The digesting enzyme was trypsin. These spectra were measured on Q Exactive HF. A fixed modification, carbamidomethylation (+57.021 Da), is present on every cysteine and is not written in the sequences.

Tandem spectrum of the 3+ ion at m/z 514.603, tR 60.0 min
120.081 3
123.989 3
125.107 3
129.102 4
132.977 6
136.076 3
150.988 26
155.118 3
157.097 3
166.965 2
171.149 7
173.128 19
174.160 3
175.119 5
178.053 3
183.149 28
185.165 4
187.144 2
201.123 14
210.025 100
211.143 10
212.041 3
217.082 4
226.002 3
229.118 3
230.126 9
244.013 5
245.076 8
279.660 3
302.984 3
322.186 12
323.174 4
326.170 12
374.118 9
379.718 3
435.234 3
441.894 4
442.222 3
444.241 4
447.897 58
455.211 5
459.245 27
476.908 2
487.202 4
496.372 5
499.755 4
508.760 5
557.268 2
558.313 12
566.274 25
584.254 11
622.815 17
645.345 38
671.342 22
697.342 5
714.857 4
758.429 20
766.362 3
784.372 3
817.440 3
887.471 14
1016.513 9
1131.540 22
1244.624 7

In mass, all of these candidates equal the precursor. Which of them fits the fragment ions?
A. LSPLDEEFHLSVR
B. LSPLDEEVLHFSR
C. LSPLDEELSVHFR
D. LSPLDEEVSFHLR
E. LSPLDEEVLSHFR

C, LSPLDEELSVHFR.

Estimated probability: 99%
Fragment ions: 120.08 immonium F, 173.13 a2, 175.12 y1, 183.15 int PL-CO, 201.12 b2, 211.14 int PL, 217.08 int DE-CO, 229.12 int LD, 230.13 y3^2, 245.08 int DE, 279.66 y4^2, 322.19 y2, 323.17 y5^2, 326.17 int PLD, 374.12 int DEE, 379.72 y6^2, 435.23 y7-H2O^2, 442.22 y3-NH3, 444.24 y7^2, 447.90 y11^3, 455.21 int PLDE, 459.25 y3, 476.91 y12^3, 487.20 int LDEE, 499.76 y8-H2O^2, 508.76 y8^2, 557.27 y9-H2O^2, 558.31 y4, 566.27 y9^2, 584.25 int PLDEE, 622.82 y10^2, 645.35 y5, 671.34 y11^2, 697.34 int PLDEEL, 714.86 y12^2, 758.43 y6, 766.36 b7-H2O, 784.37 b7, 887.47 y7, 1016.51 y8, 1131.54 y9, 1244.62 y10